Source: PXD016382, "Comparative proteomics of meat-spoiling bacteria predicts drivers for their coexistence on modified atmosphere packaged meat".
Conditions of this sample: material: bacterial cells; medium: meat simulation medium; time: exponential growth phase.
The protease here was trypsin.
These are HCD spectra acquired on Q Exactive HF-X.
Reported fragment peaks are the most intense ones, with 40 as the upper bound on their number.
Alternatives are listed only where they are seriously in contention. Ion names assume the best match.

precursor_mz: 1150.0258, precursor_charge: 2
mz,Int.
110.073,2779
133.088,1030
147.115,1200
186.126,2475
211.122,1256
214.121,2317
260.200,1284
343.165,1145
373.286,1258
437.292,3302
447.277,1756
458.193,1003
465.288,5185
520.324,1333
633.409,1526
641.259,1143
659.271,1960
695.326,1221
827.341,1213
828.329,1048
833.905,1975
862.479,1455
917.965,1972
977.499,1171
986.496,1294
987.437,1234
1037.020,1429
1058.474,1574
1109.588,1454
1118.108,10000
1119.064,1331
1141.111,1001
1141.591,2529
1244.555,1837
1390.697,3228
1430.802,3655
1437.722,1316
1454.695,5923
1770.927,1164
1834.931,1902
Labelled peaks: 110.073 = immonium H, 147.115 = y1, 186.126 = a2, 214.121 = b2, 343.165 = b3, 458.193 = b4, 641.259 = b6-H2O, 659.271 = b6, 695.326 = y5, 827.341 = b7-H2O, 828.329 = b7-NH3, 987.437 = y7, 1058.474 = y8, 1244.555 = y9, 1390.697 = y11-CH4SO, 1454.695 = y11
Candidate sequences:
1) NVEDNSWPIWAYEHM(ox)YTK (confident, 99%)
PTMs: oxidation on M15; Formula: C105H143N25O32S; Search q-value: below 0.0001; Order not shown by the fragments: N1-V2, N5-S6, P8-I9, Y12-E13, H14-T17
Probable second peptide in the scan: IITHPNFNGNTLDNDIM(ox)LIK [z=2] - 260.200 = y2, 373.286 = y3, 465.288 = b4, 520.324 = y4, 633.409 = y5, 862.479 = y7, 1437.722 = b13, 1834.931 = y16